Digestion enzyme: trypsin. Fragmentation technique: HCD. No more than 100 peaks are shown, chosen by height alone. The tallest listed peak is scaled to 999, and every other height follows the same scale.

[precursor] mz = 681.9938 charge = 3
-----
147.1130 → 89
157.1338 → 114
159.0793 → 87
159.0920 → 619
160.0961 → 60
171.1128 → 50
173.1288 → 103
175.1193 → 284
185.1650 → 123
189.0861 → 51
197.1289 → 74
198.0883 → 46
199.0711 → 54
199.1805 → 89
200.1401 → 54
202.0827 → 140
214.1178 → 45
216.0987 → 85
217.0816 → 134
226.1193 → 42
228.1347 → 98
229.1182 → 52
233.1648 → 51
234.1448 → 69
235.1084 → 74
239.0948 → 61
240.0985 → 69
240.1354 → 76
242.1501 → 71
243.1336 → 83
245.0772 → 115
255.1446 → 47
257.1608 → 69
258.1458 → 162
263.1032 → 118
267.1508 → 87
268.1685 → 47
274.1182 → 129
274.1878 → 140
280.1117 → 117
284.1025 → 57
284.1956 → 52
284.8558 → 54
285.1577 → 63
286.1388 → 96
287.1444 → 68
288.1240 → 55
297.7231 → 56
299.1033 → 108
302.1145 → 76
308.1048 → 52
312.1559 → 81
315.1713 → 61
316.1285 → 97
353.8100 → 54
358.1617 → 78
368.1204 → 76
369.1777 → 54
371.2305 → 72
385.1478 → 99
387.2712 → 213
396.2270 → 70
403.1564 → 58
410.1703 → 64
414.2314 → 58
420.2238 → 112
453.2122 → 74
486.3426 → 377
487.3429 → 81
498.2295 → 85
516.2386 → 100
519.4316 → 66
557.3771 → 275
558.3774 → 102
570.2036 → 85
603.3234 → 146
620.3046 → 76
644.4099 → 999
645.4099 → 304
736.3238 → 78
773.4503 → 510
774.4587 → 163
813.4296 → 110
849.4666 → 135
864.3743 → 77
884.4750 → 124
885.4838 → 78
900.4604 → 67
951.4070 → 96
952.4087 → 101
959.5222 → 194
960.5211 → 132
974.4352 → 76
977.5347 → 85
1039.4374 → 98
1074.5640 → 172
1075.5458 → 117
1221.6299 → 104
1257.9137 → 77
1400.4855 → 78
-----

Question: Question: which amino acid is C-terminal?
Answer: The residue is arginine (R).

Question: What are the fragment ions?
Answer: y(1) +R (175.1193); y(2) +V (274.1878); y(3) +L (387.2712); y(4) +V (486.3426); y(5) +A (557.3771); y(6) +S (644.4099); y(7) +E (773.4503); y(8) +W (959.5222); y(9) +D (1074.5640); y(10) +F (1221.6299); b(2) +SN (202.0827); b(3) +N (316.1285); b(4) +S (403.1564); b(5) +L (516.2386); y(2)-17 (257.1608); b(3)-17 (299.1033); b(4)-18 (385.1478); b(5)-18 (498.2295); b(8)-18 (952.4087); int AV (171.1128); int ES-28 (189.0861); int ES-18 (199.0711); int ES (217.0816); int FD-28 (235.1084); int SAV-18 (240.1354); int SAV (258.1458); int FD (263.1032); int DW-28 (274.1182); int C[+57.0215]F-28 (280.1117); int AVL (284.1956); int DW (302.1145); int C[+57.0215]F (308.1048); int SAVL (371.2305); int FFD (410.1703); int C[+57.0215]FFD (570.2036); W immonium (159.0920); W immonium M+1 (160.0961); y(4) M+1 (487.3429); y(5) M+1 (558.3774); y(6) M+1 (645.4099); y(7) M+1 (774.4587); y(8) M+1 (960.5211)

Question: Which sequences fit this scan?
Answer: SNNSLC[+57.0215]FFDWESAVLVR [99%]

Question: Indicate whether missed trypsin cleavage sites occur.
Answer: Zero.

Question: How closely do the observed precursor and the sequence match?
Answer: m/z calculated: 681.9913. Resulting error: +3.7 ppm.

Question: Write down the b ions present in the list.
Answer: b2, b3, b4 and b5.

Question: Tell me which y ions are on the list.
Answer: y1, y2, y3, y4, y5, y6, y7, y8, y9 and y10.